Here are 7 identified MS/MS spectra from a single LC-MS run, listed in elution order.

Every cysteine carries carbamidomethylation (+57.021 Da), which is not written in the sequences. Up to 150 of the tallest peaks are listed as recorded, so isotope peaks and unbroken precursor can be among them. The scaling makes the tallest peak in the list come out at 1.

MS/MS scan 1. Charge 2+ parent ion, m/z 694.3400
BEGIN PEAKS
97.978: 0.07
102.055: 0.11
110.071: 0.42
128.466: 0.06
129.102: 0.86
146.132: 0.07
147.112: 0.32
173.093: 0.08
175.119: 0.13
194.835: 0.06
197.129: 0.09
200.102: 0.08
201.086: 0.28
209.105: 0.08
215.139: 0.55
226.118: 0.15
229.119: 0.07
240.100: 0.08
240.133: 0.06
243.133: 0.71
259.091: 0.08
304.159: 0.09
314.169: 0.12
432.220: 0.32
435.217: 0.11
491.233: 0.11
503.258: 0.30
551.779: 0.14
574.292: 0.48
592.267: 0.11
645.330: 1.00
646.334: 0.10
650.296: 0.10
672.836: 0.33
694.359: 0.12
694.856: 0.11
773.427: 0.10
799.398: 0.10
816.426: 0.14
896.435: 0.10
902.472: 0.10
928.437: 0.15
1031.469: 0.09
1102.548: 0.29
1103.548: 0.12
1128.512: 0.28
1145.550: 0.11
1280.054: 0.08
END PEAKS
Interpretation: (+43.01)-IEAEEKAAAQER (0.90)
Molecular formula: C56H94N18O23
Observed mass: 1386.665 Da
Fragment ions:
645.330 y(6)+
129.102 a(1)+
574.292 y(5)+
432.220 y(3)+
503.258 y(4)+
1102.548 y(10)+
201.086 internal EA
551.779 y(10)++
175.119 y(1)+
1103.548 y(10)+ 13C
102.055 Imm-E
773.427 y(7)+
902.472 y(8)+
646.334 y(6)+ 13C
304.159 y(2)+
259.091 internal EE
173.093 internal EA-CO
200.102 internal AQ

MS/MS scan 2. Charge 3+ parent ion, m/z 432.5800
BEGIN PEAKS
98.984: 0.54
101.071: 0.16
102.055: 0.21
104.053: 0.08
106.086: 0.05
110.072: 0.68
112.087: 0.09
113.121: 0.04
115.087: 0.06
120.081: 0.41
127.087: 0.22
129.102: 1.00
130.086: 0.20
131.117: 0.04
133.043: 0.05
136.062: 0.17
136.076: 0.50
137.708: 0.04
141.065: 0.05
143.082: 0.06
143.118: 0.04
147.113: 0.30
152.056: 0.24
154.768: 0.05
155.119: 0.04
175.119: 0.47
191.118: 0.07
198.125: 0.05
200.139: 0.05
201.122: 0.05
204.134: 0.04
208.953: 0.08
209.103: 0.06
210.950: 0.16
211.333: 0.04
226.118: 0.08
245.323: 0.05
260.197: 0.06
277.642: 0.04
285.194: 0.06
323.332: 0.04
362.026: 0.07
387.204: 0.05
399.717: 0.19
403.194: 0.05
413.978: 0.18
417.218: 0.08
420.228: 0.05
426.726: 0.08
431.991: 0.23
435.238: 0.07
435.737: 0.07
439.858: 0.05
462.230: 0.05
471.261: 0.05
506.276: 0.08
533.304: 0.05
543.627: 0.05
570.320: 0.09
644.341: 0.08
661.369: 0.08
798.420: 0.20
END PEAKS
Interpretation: (+43.01)-IKAAAHQLCLK (0.99)
Molecular formula: C56H98N18O15S
Observed mass: 1294.718 Da
Fragment ions:
129.102 a(1)+
110.072 Imm-H
147.113 y(1)+
130.086 y(1)-NH3+
798.420 y(6)+
399.717 y(6)++
101.071 Imm-Q
570.320 y(10)++
506.276 y(9)++
644.341 y(5)-NH3+
661.369 y(5)+
426.726 y(7)-NH3++
435.238 y(7)++
435.737 y(7)++ 13C
260.197 y(2)+
285.194 b(2)+
420.228 y(3)+
387.204 internal LCL
533.304 y(4)+
133.043 Imm-C(cam)
403.194 y(3)-NH3+

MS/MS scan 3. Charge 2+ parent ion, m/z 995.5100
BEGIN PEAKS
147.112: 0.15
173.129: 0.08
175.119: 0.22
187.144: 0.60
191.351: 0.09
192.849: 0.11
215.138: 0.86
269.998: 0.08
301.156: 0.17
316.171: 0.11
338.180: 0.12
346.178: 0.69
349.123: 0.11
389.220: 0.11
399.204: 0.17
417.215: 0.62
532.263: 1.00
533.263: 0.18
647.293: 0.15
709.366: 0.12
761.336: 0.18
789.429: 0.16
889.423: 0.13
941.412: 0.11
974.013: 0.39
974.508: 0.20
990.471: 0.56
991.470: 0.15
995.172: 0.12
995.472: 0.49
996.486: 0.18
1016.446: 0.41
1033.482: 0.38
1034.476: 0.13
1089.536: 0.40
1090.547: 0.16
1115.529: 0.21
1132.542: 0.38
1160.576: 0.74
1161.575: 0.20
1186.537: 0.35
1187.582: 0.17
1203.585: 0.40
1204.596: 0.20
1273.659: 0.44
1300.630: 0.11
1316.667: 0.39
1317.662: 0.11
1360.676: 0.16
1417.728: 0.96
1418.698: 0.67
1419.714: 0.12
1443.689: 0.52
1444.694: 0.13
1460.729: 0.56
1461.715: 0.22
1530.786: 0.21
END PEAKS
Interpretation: TLMALGSLAVTK(+43.01)NDGHYR (0.90) or (+43.01)-TLMALGSLAVTKNDGHYR (0.05)
Molecular formula: C85H140N26O27S
Observed mass: 1989.005 Da
Fragment ions (best match):
532.263 y(4)+
215.138 b(2)+
346.178 b(3)+
417.215 b(4)+
187.144 a(2)+
1460.729 y(13)+
1443.689 y(13)-NH3+
1016.446 y(8)-NH3+
1203.585 y(10)+
1316.667 y(11)+
1132.542 y(9)+
1033.482 y(8)+
1186.537 y(10)-NH3+
175.119 y(1)+
1115.529 y(9)-NH3+
1204.596 y(10)+ 13C
761.336 y(6)+
533.263 y(4)+ 13C
399.204 b(4)-H2O+
647.293 y(5)+
1444.694 y(13)-NH3+ 13C
338.180 y(2)+
389.220 a(4)+
1317.662 y(11)+ 13C
316.171 internal LMA

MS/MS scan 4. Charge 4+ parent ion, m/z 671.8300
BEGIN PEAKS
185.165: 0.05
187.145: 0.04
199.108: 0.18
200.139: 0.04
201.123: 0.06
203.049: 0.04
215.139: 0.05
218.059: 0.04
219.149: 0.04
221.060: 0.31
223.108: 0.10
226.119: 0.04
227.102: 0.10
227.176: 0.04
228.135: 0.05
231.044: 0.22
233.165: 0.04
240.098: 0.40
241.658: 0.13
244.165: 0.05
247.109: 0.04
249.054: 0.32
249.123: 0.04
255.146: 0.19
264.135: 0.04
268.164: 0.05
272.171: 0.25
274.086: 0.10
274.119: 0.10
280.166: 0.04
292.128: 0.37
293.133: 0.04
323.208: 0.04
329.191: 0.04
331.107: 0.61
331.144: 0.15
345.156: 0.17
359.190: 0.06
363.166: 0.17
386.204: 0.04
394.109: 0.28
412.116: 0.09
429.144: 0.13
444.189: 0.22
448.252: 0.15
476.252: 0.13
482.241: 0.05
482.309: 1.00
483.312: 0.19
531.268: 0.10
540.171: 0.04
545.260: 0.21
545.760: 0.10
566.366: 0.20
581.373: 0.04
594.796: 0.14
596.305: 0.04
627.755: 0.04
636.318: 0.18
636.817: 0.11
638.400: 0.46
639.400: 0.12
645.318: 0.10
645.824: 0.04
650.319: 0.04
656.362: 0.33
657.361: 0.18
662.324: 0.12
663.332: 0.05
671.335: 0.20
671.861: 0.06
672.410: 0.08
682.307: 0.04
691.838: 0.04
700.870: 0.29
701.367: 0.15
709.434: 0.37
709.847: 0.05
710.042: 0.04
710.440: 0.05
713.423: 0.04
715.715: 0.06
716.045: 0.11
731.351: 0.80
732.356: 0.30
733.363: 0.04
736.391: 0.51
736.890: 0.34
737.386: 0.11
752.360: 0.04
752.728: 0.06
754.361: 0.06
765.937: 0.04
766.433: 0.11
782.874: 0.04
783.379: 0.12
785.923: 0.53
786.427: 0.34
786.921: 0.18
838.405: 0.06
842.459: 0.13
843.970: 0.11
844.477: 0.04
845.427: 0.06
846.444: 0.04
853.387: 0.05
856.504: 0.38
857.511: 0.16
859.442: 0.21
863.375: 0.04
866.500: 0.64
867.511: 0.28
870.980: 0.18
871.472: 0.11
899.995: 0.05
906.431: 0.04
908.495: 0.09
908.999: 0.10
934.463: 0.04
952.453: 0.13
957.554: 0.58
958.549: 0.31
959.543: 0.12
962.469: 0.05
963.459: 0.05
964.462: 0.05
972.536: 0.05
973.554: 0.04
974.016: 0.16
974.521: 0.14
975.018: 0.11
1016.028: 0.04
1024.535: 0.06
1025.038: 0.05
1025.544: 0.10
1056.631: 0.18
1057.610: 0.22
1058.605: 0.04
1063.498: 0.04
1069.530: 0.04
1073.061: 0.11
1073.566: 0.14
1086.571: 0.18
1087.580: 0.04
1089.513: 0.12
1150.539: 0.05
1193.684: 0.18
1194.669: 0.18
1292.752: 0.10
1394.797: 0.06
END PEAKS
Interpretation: CSYQ(+0.98)PTMEGVHTVHVTFAGVPIPR (0.98)
Molecular formula: C119H182N32O35S2
Observed mass: 2683.291 Da
Fragment ions:
482.309 y(4)+
957.554 y(9)+
638.400 y(6)+
856.504 y(8)+
709.434 y(7)+
958.549 y(9)+ 13C
272.171 y(2)+
255.146 y(2)-NH3+
483.312 y(4)+ 13C
1056.631 y(10)+
1193.684 y(11)+
857.511 y(8)+ 13C
974.016 y(18)++
974.521 y(18)++ 13C
1073.566 y(20)++ 13C
241.658 y(4)++
639.400 y(6)+ 13C
843.970 y(16)++
975.018 y(18)++ 13C2
1073.061 y(20)++
716.045 y(20)+++ 13C
1025.544 y(19)++ 13C2
908.999 y(17)++ 13C
1292.752 y(12)+
908.495 y(17)++
1024.535 y(19)++
715.715 y(20)+++
1025.038 y(19)++ 13C
899.995 y(17)-NH3++
228.135 internal AGV
710.440 y(7)+ 13C
1150.539 b(21)++
540.171 b(4)+
1016.028 y(19)-NH3++
581.373 y(5)+
765.937 y(14)++
844.477 y(16)++ 13C

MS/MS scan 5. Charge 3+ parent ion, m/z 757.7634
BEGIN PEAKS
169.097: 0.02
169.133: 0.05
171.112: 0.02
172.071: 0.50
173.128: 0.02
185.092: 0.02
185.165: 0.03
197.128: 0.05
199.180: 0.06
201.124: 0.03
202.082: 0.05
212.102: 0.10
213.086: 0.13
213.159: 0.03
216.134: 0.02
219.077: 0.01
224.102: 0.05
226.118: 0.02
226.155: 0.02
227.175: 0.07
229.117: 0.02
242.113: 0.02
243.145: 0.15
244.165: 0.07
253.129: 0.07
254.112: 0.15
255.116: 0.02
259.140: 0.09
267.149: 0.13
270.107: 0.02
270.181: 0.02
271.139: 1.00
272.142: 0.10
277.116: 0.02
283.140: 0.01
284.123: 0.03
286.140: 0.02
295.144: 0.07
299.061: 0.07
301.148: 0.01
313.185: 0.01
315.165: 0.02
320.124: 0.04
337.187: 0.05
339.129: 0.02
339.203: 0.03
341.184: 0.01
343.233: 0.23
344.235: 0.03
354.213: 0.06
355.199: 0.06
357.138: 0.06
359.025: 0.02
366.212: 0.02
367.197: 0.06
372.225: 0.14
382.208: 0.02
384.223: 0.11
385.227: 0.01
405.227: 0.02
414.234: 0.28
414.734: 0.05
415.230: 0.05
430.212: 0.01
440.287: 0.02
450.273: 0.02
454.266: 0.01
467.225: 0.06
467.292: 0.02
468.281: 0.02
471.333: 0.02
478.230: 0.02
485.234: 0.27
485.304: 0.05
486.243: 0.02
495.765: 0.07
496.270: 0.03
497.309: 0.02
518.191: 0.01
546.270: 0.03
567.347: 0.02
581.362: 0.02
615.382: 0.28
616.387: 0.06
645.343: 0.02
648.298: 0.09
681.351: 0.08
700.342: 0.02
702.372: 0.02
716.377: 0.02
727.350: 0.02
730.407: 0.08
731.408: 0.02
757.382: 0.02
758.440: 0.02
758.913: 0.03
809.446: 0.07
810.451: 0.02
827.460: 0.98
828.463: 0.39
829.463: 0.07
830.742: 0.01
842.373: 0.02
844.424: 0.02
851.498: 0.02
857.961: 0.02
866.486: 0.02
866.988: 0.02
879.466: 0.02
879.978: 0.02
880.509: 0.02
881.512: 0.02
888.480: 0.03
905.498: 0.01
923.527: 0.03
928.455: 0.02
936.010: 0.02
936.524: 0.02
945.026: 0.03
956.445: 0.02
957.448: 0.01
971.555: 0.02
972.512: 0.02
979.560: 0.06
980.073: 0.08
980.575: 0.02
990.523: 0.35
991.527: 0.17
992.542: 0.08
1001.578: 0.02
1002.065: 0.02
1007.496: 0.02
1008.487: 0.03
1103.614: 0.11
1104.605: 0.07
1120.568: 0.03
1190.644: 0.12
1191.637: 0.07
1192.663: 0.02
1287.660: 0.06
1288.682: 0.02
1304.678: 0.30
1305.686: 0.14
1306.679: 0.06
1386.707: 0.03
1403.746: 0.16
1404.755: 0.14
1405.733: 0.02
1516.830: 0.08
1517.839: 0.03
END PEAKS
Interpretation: NGVILSK(+43.01)LVNSLYPDGSKPVK (0.99)
Molecular formula: C102H171N27O31
Observed mass: 2270.268 Da
Fragment ions:
271.139 b(3)+
827.460 y(8)+
172.071 b(2)+
828.463 y(8)+ 13C
990.523 y(9)+
1304.678 y(12)+
615.382 y(6)+
414.234 y(8)++
485.234 internal PDGSK
343.233 y(3)+
991.527 y(9)+ 13C
1403.746 y(13)+
243.145 a(3)+
254.112 b(3)-NH3+
1404.755 y(13)+ 13C
372.225 internal LSK(+43.01)
1305.686 y(12)+ 13C
213.086 internal PD
1190.644 y(11)+
1103.614 y(10)+
384.223 b(4)+
272.142 b(3)+ 13C
259.140 internal SK(+43.01)
730.407 y(7)+
1516.830 y(14)+
1191.637 y(11)+ 13C
495.765 y(9)++
829.463 y(8)+ 13C2
253.129 b(3)-H2O+
809.446 y(8)-H2O+
227.175 internal IL
1287.660 y(12)-NH3+
357.138 internal PDGS
1306.679 y(12)+ 13C2
367.197 b(4)-NH3+
354.213 internal LSK(+43.01)-H2O
616.387 y(6)+ 13C
199.180 internal IL-CO
485.304 internal ILSK(+43.01)
197.128 internal PV
169.133 internal PV-CO
414.734 y(8)++ 13C
202.082 internal NS
201.124 internal LS
185.165 internal VI-CO
496.270 y(9)++ 13C
344.235 y(3)+ 13C
1517.839 y(14)+ 13C
213.159 internal VI
226.155 internal KP
216.134 internal SK
270.107 internal PDG
851.498 b(8)-NH3+
315.165 internal NSL
497.309 b(5)+
478.230 internal NSLY
173.128 internal LS-CO
731.408 y(7)+ 13C
255.116 b(3)-NH3+ 13C
366.212 b(4)-H2O+
810.451 y(8)-H2O+ 13C
185.092 internal PD-CO
270.181 internal GVI
405.227 y(8)-H2O++
972.512 y(9)-H2O+
702.372 y(13)++
936.010 y(17)-NH3++
879.466 y(16)-NH3++
301.148 internal VNS
385.227 b(4)+ 13C
313.185 internal SKP
283.140 internal VNS-H2O

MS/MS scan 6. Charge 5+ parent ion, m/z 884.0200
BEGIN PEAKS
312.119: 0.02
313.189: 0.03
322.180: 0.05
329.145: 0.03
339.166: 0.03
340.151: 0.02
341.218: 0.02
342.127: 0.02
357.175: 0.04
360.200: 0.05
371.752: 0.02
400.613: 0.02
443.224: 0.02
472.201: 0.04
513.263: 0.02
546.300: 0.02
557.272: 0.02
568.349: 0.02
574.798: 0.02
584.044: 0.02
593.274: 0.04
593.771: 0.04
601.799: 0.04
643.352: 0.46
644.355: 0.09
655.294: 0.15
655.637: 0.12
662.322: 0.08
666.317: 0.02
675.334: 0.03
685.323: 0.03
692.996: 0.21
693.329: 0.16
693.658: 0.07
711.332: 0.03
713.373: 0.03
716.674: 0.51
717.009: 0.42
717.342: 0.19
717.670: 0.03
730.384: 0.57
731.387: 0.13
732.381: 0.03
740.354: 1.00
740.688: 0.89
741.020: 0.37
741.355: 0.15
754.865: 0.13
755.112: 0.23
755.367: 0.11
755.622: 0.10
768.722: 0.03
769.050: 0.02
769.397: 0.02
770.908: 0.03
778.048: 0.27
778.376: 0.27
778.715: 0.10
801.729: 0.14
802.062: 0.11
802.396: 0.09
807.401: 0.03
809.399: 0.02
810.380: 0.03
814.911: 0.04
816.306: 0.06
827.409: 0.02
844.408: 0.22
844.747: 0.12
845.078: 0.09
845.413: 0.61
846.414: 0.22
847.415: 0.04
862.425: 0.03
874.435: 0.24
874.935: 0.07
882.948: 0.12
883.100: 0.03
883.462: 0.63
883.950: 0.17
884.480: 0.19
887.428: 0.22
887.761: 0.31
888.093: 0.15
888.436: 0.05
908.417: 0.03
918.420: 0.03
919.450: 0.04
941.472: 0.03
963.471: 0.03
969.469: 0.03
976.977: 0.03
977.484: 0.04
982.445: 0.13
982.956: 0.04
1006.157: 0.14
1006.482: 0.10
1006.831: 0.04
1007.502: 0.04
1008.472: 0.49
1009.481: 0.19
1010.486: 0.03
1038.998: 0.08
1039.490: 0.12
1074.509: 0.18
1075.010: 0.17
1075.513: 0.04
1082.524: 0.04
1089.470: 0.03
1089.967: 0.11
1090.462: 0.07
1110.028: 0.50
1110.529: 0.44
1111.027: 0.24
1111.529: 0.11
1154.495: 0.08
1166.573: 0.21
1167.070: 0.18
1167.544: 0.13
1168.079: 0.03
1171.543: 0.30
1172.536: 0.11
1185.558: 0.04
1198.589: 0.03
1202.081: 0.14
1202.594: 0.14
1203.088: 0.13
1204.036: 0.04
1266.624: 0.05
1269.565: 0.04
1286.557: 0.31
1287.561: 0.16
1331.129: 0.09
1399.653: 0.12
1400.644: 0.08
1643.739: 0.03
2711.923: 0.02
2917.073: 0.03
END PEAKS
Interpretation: HEAFESDLAAHQDRVEQIAAIAQ(+0.98)ELNELDYYDSPSVNAR (0.90) or HEAFESDLAAHQDRVEQIAAIAQELN(+0.98)ELDYYDSPSVNAR (0.05)
Molecular formula: C190H287N53O69
Observed mass: 4415.064 Da
Fragment ions (best match):
740.354 b(20)+++
740.688 b(20)+++ 13C
845.413 y(8)+
730.384 y(7)+
716.674 b(19)+++
1110.028 b(20)++
1008.472 y(9)+
643.352 y(6)+
1110.529 b(20)++ 13C
717.009 b(19)+++ 13C
741.020 b(20)+++ 13C2
1286.557 y(11)+
1171.543 y(10)+
778.048 b(21)+++
778.376 b(21)+++ 13C
1111.027 b(20)++ 13C2
846.414 y(8)+ 13C
1166.573 b(21)++
692.996 b(18)+++
717.342 b(19)+++ 13C2
1009.481 y(9)+ 13C
1167.070 b(21)++ 13C
1074.509 b(19)++
1075.010 b(19)++ 13C
1287.561 y(11)+ 13C
693.329 b(18)+++ 13C
741.355 b(20)+++ 13C3
655.294 b(17)+++
1202.594 b(22)++ 13C
1202.081 b(22)++
801.729 b(22)+++
1203.088 b(22)++ 13C2
731.387 y(7)+ 13C
982.445 b(17)++
1399.653 y(12)+
1111.529 b(20)++ 13C3
802.062 b(22)+++ 13C
778.715 b(21)+++ 13C2
644.355 y(6)+ 13C
1331.129 b(24)++
802.396 b(22)+++ 13C2
1038.998 b(18)++
693.658 b(18)+++ 13C2
1266.624 b(23)++
322.180 y(6)++
360.200 y(3)+
1082.524 b(29)+++
472.201 internal NELD
1075.513 b(19)++ 13C2
847.415 y(8)+ 13C2
357.175 internal VEQ
339.166 internal VEQ-H2O
717.670 b(19)+++ 13C3
1010.486 y(9)+ 13C2
313.189 internal QIA
918.420 b(16)++
963.471 b(26)+++
827.409 y(8)-H2O+
546.300 y(5)+

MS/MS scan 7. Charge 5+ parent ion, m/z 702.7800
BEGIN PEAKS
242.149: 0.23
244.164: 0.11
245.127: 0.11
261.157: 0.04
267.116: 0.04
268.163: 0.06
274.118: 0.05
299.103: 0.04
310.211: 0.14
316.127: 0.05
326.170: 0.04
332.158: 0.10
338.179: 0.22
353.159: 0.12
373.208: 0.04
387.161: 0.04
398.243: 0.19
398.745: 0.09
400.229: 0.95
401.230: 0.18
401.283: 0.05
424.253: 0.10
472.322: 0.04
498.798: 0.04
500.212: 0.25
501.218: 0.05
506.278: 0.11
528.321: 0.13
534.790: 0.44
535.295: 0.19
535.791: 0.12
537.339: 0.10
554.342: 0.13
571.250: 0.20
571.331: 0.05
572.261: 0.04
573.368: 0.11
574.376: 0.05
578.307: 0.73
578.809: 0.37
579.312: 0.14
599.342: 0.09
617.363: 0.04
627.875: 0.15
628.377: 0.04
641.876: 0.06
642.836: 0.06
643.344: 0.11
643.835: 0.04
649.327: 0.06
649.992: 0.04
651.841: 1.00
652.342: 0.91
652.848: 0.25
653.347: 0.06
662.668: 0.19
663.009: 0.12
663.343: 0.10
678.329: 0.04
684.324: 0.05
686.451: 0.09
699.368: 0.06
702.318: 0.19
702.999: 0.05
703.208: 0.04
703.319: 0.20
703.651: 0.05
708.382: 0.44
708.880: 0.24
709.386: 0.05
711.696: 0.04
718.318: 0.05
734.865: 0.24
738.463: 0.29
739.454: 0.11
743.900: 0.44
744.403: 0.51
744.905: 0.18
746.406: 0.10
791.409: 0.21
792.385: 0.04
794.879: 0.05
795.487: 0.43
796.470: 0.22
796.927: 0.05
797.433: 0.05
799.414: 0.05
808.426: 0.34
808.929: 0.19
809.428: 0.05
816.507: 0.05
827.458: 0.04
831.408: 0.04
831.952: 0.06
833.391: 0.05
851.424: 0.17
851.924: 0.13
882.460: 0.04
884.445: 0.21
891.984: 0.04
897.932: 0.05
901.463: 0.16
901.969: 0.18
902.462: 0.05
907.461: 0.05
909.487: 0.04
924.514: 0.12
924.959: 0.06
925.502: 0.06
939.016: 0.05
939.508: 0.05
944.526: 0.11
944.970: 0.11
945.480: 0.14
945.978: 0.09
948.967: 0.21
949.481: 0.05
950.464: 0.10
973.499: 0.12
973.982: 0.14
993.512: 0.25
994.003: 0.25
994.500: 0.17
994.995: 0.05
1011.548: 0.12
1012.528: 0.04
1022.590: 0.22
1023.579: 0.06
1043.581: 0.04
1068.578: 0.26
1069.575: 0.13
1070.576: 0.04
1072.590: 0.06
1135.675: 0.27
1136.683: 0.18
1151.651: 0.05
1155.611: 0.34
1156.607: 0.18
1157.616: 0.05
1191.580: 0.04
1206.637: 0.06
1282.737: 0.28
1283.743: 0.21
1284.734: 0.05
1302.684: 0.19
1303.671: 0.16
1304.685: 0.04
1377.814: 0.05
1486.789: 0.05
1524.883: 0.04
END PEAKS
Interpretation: AAVPIVN(+0.98)LKDELLFPSWEALFSGSEGPLKPGAR (0.98)
Molecular formula: C163H253N39O47
Observed mass: 3508.864 Da
Fragment ions:
651.841 y(13)++
400.229 y(4)+
652.342 y(13)++ 13C
578.307 y(12)++
744.403 y(15)++ 13C
534.790 y(11)++
708.382 y(14)++
743.900 y(15)++
795.487 y(8)+
578.809 y(12)++ 13C
1155.611 y(12)+
808.426 y(16)++
738.463 y(7)+
1068.578 y(11)+
993.512 y(19)++
500.212 internal PSWE
652.848 y(13)++ 13C2
708.880 y(14)++ 13C
242.149 b(3)+
1022.590 b(10)+
571.250 internal PSWEA
1302.684 y(13)+
398.243 y(8)++
535.295 y(11)++ 13C
662.668 y(19)+++
808.929 y(16)++ 13C
401.230 y(4)+ 13C
1156.607 y(12)+ 13C
744.905 y(15)++ 13C2
901.969 y(17)++ 13C
901.463 y(17)++
945.480 y(18)++ 13C
310.211 internal VPI
579.312 y(12)++ 13C2
528.321 y(5)+
1069.575 y(11)+ 13C
924.514 y(9)+
1011.548 y(10)+
535.791 y(11)++ 13C2
245.127 internal FP
944.970 y(18)++
506.278 y(10)++
332.158 internal FPS
945.978 y(18)++ 13C2
398.745 y(8)++ 13C
268.163 internal AVP
653.347 y(13)++ 13C3
642.836 y(13)-H2O++
699.368 parent-NH3^5
316.127 internal WE
709.386 y(14)++ 13C2
1151.651 b(11)+
799.414 y(16)-H2O++
274.118 internal SW
1377.814 b(13)+
501.218 internal PSWE 13C
939.016 b(17)-H2O++
1486.789 y(15)+
809.428 y(16)++ 13C2
1157.616 y(12)+ 13C2
261.157 internal LF
1070.576 y(11)+ 13C2
1012.528 b(18)++
1524.883 b(14)+
711.696 y(20)+++

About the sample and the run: This sample is of Homo sapiens origin. Sample details: material: saphenous vein tissue; clinical group: normal saphenous vein; extract: 0.5 M NaCl extract. Protein digestion was performed with trypsin. Fragmentation = HCD.